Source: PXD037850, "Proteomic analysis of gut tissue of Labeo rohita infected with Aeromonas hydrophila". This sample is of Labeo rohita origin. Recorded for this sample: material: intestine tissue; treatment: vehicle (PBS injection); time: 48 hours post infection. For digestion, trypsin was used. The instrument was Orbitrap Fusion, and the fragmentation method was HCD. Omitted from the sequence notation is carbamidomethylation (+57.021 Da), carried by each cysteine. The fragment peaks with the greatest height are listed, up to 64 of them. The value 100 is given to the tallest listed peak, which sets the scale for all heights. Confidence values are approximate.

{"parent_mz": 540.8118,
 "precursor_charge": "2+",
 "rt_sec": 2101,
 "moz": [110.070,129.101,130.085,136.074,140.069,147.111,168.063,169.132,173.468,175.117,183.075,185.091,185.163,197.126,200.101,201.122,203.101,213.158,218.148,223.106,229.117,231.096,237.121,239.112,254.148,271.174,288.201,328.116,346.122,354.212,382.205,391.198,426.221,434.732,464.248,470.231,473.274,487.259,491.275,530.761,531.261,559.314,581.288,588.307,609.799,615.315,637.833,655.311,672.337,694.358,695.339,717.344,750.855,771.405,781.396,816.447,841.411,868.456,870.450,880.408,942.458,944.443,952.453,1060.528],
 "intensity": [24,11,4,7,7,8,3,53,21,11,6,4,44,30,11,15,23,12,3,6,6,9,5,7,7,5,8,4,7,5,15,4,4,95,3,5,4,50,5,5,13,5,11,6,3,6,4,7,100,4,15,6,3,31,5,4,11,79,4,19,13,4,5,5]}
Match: VLPVGQPSQR
Confidence: very strong
Other candidates: none in contention
Calculated monoisotopic mass: 1079.6087 Da; Intensity explained: 60%; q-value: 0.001; Neutral mass: 1079.609 Da; Order not shown by the fragments: P7-Q9
Assigned peaks: internal PV-CO (169.132), y1 (175.117), internal PS (185.091), a2 (185.163), internal PV (197.126), b2 (213.158), internal PVG (254.148), internal PVGQ (382.205), y8-NH3++ (426.221), y8++ (434.732), y4-NH3 (470.231), y4 (487.259), y9++ (491.275), y5 (615.315), y6-NH3 (655.311), y6 (672.337), y7 (771.405), y8 (868.456)